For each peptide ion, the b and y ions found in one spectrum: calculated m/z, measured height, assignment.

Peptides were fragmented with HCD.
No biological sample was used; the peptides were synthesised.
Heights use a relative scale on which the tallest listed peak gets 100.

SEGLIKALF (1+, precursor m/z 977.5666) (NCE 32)
274.103 [44%] = b3
387.187 [100%] = b4
478.302 [34%] = y4
500.271 [36%] = b5
699.404 [90%] = b7
812.488 [46%] = b8

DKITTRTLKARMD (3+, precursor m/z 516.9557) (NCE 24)
134.045 [3%] = y1
244.129 [18%] = b2
357.213 [10%] = b3
358.208 [2%] = b6 2+
408.732 [1%] = b7 2+
465.274 [4%] = b8 2+
529.322 [3%] = b9 2+
546.303 [8%] = y9 2+
596.827 [67%] = y10 2+
620.318 [4%] = y5
653.369 [100%] = y11 2+

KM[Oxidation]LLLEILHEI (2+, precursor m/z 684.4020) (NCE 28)
132.102 [4%] = y1
261.145 [3%] = y2
276.138 [14%] = b2
308.199 [2%] = b5 2+
389.222 [8%] = b3
398.203 [54%] = y3
429.262 [2%] = b7 2+
485.804 [1%] = b8 2+
502.306 [13%] = b4
511.287 [17%] = y4
554.333 [68%] = b9 2+
615.390 [12%] = b5
618.855 [100%] = b10 2+
620.354 [4%] = y10 2+
624.372 [12%] = y5
744.432 [12%] = b6
753.414 [18%] = y6
857.516 [19%] = b7
866.498 [22%] = y7
970.601 [46%] = b8
979.582 [14%] = y8
1092.666 [23%] = y9
1107.659 [6%] = b9
1239.702 [15%] = y10

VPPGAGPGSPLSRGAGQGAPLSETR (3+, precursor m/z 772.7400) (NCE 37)
175.119 [11%] = y1
197.128 [14%] = b2
276.167 [22%] = y2
351.693 [3%] = y6 2+
422.240 [2%] = b5
492.241 [3%] = y4
605.325 [2%] = y5
693.858 [2%] = y14 2+
702.378 [11%] = y6
750.400 [2%] = y15 2+
773.415 [11%] = y7
798.926 [20%] = y16 2+
830.437 [6%] = y8
842.442 [5%] = y17 2+
870.953 [7%] = y18 2+
919.479 [27%] = y19 2+
947.990 [30%] = y20 2+
958.495 [2%] = y9
983.509 [13%] = y21 2+
1012.019 [32%] = y22 2+
1015.517 [3%] = y10
1060.546 [100%] = y23 2+
1109.072 [2%] = y24 2+
1143.575 [4%] = y12

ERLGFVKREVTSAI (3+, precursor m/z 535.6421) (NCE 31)
132.102 [43%] = y1
203.139 [15%] = y2
286.151 [1%] = b2
290.171 [2%] = y3
391.219 [1%] = y4
452.267 [1%] = y8 2+
456.257 [4%] = b4
493.798 [1%] = b8 2+
558.320 [3%] = b9 2+
575.335 [1%] = y10 2+
603.325 [5%] = b5
607.854 [6%] = b10 2+
658.378 [8%] = b11 2+
701.894 [30%] = b12 2+
702.393 [23%] = b6
737.412 [100%] = b13 2+
775.431 [1%] = y7
903.526 [1%] = y8

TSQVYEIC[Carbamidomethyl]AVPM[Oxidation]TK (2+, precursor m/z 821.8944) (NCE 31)
147.113 [1%] = y1
189.087 [2%] = b2
248.160 [3%] = y2
317.146 [17%] = b3
395.196 [3%] = y3
416.214 [11%] = b4
492.249 [100%] = y4
579.277 [3%] = b5
591.317 [7%] = y5
662.354 [4%] = y6
708.320 [5%] = b6
821.404 [5%] = b7
822.385 [19%] = y7
935.469 [11%] = y8
981.435 [1%] = b8
1052.472 [1%] = b9
1064.511 [10%] = y9
1151.540 [1%] = b10
1227.575 [18%] = y10
1326.643 [5%] = y11

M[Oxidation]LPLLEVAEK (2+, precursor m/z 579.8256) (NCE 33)
147.113 [5%] = y1
261.127 [23%] = b2
276.155 [3%] = y2
347.193 [8%] = y3
358.180 [2%] = b3
446.261 [13%] = y4
449.766 [31%] = y8 2+
471.264 [1%] = b4
506.308 [1%] = y9 2+
575.304 [11%] = y5
584.348 [1%] = b5
688.388 [22%] = y6
713.390 [1%] = b6
801.472 [11%] = y7
812.459 [1%] = b7
883.496 [1%] = b8
898.524 [100%] = y8
1011.608 [2%] = y9

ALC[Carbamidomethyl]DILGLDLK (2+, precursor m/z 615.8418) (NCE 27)
147.113 [19%] = y1
185.128 [45%] = b2
260.197 [25%] = y2
345.159 [21%] = b3
375.224 [20%] = y3
460.186 [27%] = b4
523.781 [74%] = y9 2+
545.329 [63%] = y5
573.270 [13%] = b5
658.413 [62%] = y6
686.354 [7%] = b6
743.376 [8%] = b7
771.497 [16%] = y7
886.524 [53%] = y8
1046.555 [100%] = y9

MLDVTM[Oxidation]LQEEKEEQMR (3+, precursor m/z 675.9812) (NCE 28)
175.119 [5%] = y1
245.132 [19%] = b2
360.159 [18%] = b3
434.218 [1%] = y3
459.227 [1%] = b4
475.224 [1%] = y7 2+
560.275 [1%] = b5
563.261 [4%] = y4
603.775 [1%] = y9 2+
660.317 [7%] = y10 2+
692.303 [5%] = y5
733.834 [8%] = y11 2+
784.358 [38%] = y12 2+
820.394 [4%] = b7
820.398 [4%] = y6
833.892 [21%] = y13 2+
891.406 [100%] = y14 2+
947.948 [24%] = y15 2+
948.453 [26%] = b8
949.441 [3%] = y7
1078.483 [4%] = y8
1206.538 [4%] = b10
1206.542 [4%] = y9
1319.626 [2%] = y10